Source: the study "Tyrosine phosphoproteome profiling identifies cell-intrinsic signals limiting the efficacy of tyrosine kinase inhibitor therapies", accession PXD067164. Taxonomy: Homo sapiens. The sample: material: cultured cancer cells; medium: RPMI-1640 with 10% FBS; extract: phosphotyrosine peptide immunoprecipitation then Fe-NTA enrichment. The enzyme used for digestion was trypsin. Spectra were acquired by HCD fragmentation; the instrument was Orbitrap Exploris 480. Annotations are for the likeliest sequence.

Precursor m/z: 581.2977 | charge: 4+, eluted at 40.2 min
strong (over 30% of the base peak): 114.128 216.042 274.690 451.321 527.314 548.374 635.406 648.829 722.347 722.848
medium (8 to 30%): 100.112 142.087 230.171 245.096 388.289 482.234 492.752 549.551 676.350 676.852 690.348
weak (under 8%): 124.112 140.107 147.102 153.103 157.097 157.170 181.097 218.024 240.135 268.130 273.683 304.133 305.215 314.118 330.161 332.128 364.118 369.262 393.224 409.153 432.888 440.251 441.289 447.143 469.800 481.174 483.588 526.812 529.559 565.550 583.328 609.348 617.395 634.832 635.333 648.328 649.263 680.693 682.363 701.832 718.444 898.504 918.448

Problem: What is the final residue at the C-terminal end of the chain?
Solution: Residue: lysine (K).

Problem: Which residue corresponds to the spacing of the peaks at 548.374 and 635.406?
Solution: Between the peaks lies a gap of 87.032, matching serine (S), for which the residue mass is 87.032.

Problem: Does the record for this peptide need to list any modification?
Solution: Yes, the peptide has a TMTpro tag on the N-terminus, a TMTpro tag on K1, phosphorylation on Y6, oxidation on M7, oxidation on M9 and a TMTpro tag on K12.

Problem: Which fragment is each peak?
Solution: immonium Y(ph) (216.042), internal-M[Oxidation]P (245.096), y2++ (274.690), whole tag (305.215), internal-PM[Oxidation]S-H2O (314.118), internal-PM[Oxidation]S (332.128), b1++ (369.262), y5++ (440.251), b3++ (441.289), y1+ (451.321), b4++ (469.800), b5++ (527.314), y2+ (548.374), y3-H2O+ (617.395), y3+ (635.406), b6++ (648.829), y4-CH4SO+ (718.444), b7++ (722.347), b7++ isotope (722.848)

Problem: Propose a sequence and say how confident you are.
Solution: [TMTpro]-K[TMTpro]GSGDY[Phospho]M[Oxidation]PM[Oxidation]SPK[TMTpro]
Confidence in the match: firm

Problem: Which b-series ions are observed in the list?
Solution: b1, b3, b4, b5, b6 and b7.

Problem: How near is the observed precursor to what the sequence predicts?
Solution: Error -0.1 ppm vs. calculated m/z 581.2977.

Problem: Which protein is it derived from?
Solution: Insulin receptor substrate 1 (IRS1, P35568), residues 627 to 638.